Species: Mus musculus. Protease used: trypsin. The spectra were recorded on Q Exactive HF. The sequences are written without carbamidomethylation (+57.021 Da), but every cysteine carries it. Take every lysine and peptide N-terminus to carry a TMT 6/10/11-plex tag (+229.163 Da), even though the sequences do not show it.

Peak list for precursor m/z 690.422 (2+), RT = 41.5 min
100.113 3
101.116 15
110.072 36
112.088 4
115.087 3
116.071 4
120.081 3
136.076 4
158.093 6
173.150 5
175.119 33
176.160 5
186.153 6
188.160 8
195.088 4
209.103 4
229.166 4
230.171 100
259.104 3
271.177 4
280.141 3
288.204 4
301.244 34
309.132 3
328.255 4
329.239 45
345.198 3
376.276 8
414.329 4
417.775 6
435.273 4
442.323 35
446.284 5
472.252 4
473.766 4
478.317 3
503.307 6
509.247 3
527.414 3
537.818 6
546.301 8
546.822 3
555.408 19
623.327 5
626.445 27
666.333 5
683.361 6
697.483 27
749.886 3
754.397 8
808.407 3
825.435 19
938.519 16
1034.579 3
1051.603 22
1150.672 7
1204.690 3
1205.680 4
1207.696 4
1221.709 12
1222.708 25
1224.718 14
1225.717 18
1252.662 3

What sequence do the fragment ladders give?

Precursor m/z 690.422 at 2+ works out to 1378.829 Da neutral mass.

The y series is read from the C-terminus and starts from water plus a proton (19.018):
y1 175.119: +156.101 = R
y2 288.204: +113.085 = L/I
y(n) 546.301: +258.097 = maybe E + E
y(n) 683.361: +137.060 = H
y(n) 754.397: +71.036 = A
y(n) 825.435: +71.038 = A
y(n) 938.519: +113.084 = L/I
y(n) 1051.603: +113.084 = L/I
From the last y ion to the whole peptide (MH+): 328.23 = V with the terminal +229.16

The b series is read from the N-terminus and starts from a proton (1.007):
b1 329.239: +328.232 = V with the terminal +229.16
b2 442.323: +113.084 = L/I
b3 555.408: +113.085 = L/I
b4 626.445: +71.037 = A
b5 697.483: +71.038 = A

That gives VLLAAH[gap 258.097]LR; these steps do not settle the rest. Mass does not tell L from I, so L stands for either.

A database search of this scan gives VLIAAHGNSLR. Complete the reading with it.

258.097 Da is GNS, whose residues add up to 258.096.
Whole peptide: calculated 1378.825 Da, measured 1378.829.

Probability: 99%
Assignments: 230.171 whole tag; 329.239 b_1; 110.072 H immonium; 442.323 b_2; 301.244 a_1; 175.119 y_1; 697.483 b_5; 626.445 b_4; 1051.603 y_10; 555.408 b_3; 825.435 y_8; 938.519 y_9; 754.397 y_7; 546.301 y_5; 683.361 y_6; 537.818 b_9-H2O++; 417.775 b_6++; 158.093 y_1-NH3; 503.307 b_8++; 666.333 y_6-NH3; 446.284 b_7++; 472.252 y_4-NH3; 288.204 y_2; 414.329 a_2; 112.088 R-NH3 immonium; 195.088 internal HG; 209.103 internal AH; 271.177 y_2-NH3; 808.407 y_8-NH3; 546.822 b_9++; 280.141 internal AAH; 259.104 internal GNS; 527.414 a_3; 1034.579 y_10-NH3; 309.132 internal HGN